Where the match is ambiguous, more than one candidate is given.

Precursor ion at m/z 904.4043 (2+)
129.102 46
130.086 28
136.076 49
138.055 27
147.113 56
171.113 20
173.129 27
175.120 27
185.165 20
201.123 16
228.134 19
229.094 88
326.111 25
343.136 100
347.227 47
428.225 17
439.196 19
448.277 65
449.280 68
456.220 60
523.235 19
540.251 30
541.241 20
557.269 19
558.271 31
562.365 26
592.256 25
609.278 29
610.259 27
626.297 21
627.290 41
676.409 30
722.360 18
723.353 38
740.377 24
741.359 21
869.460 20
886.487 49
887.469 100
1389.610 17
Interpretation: unassigned
Observed mass: 1806.794 Da

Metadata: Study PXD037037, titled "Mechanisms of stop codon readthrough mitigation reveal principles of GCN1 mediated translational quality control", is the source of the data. Species in the dataset: Caenorhabditis elegans and Homo sapiens. The peptides result from digestion with trypsin. Mass spectrometer: Q Exactive HF. Fragmentation method: HCD.